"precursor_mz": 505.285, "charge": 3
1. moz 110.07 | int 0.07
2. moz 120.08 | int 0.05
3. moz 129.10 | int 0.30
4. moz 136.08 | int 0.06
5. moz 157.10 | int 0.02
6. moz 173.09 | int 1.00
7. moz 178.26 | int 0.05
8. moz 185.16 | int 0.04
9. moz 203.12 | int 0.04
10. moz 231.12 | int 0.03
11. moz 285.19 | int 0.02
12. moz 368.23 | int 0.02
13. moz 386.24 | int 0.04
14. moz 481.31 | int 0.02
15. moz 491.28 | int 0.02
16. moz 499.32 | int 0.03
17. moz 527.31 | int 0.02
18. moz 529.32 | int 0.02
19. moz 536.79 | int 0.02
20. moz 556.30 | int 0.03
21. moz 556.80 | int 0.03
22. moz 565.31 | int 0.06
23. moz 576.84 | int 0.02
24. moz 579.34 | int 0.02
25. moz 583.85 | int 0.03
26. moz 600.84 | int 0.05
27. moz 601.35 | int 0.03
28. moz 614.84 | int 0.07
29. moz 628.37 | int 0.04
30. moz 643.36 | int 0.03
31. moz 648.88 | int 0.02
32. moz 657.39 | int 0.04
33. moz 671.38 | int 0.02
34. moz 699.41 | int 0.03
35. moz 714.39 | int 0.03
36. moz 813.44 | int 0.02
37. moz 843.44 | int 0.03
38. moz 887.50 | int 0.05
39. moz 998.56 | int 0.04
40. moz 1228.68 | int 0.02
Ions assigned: a2 = 129.10, b2 = 157.10, y2 = 173.09, int MV-28 = 203.12, int MV = 231.12, b3 = 285.19, b4-18 = 368.23, b4 = 386.24, b5-18 = 481.31, b10-17^2+ = 491.28, b5 = 499.32, b11-18^2+ = 556.30, b11-17^2+ = 556.80, b11^2+ = 565.31, b12^2+ = 614.84, b6 = 628.37, b13^2+ = 671.38, b7 = 699.41, b8 = 813.44, b10 = 998.56, b12 = 1228.68
Putative peptide: GVKTIEANGKMVIPG
Match confidence: firm
Not ruled out: nothing close
Modifications: none
Calculated monoisotopic mass: 1512.8334 Da
Protein match: Dihydropyrimidinase-related protein 3 (DPYSL3, Q14195)
Position in protein: 54-68
Neutral mass: 1512.833 Da

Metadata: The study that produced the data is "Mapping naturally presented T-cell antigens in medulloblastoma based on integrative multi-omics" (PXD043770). The analysed material came from Homo sapiens. The sample: material: brain tumor tissue; clinical group: medulloblastoma; extract: HLA class II immunoprecipitation (Tü39 and L243). Note that the peptides were measured with no protease digestion. Spectra were acquired by HCD fragmentation; the instrument was Orbitrap Fusion Lumos.